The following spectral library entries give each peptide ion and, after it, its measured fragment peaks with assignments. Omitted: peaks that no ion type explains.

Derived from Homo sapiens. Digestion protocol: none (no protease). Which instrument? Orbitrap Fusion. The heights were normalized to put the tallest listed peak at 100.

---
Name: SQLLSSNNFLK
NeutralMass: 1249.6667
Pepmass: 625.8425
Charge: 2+
productMz: [1035.585,922.503,905.474,904.488,809.415,792.394,722.381,635.354,521.309,407.267,403.158,376.163,329.182,312.158,260.196,216.098,201.123,199.071,188.103,147.113,129.102,120.081]
I: [55.4,66.4,6.3,6.4,76.3,4.7,20.2,5.5,5.2,5.0,2.6,2.8,34.9,3.4,3.0,100.0,2.1,10.7,8.2,3.1,4.1,4.0]
ann: ["y9","y8","y8-NH3","y8-H2O","y7","y7-NH3","y6","y5","y4","y3","int. SSNN","int. NNF","b3","b3-NH3","y2","b2","int. LS","b2-NH3","a2","y1","y1-H2O","immonium F"]
Estimated confidence: almost certain

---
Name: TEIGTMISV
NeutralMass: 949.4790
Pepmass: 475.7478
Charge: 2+
productMz: [615.282,502.251,484.240,401.200,383.192,326.171,290.117,272.160,272.107,254.151,231.098,213.087,205.118,203.103,187.108,118.086,104.053,102.055]
I: [24.3,5.1,18.7,4.2,12.6,4.8,4.8,8.7,15.8,15.3,48.1,6.1,100.0,31.4,21.1,50.6,21.6,5.4]
ann: ["b6-H2O","b5","b5-H2O","b4","b4-H2O","b3-H2O","int. GTM","int. IGT","int. GTM-H2O","int. IGT-H2O","b2","b2-H2O","y2","a2","y2-H2O","y1","immonium M","immonium E"]
Estimated confidence: almost certain

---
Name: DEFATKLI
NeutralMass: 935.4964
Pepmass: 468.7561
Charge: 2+
productMz: [692.437,564.230,545.367,527.356,474.328,448.257,414.271,392.146,373.282,343.233,325.224,320.161,301.188,283.177,245.186,245.077,217.082,132.102,120.081]
I: [10.6,3.1,16.2,4.7,18.1,2.2,23.6,12.2,17.0,14.1,8.7,8.7,9.3,9.4,3.9,64.2,100.0,11.0,59.8]
ann: ["y6","b5","y5","y5-H2O","y4","int. FATK","int. ATKL","b3","y3","int. TKL","int. TKL-H2O","int. FAT","int. ATK","int. ATK-H2O","y2","b2","a2","y1","immonium F"]
Estimated confidence: almost certain

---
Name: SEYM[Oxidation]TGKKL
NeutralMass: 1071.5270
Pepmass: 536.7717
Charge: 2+
productMz: [1072.537,856.461,792.462,693.400,629.398,546.365,528.353,504.773,445.316,428.735,415.268,396.736,380.146,287.172,260.196,217.082,189.087,136.076]
I: [62.4,60.3,73.4,44.8,49.1,60.6,11.2,19.2,11.4,29.8,16.8,21.2,26.1,12.4,16.0,74.5,100.0,85.3]
ann: ["prec","y7","y7-CH4SO","y6","y6-CH4SO","y5","y5-H2O","prec-CH4SO^2","y4","y7^2","int. TGKK","y7-CH4SO^2","b3","int. TGK","y2","b2","a2","immonium Y"]
Estimated confidence: almost certain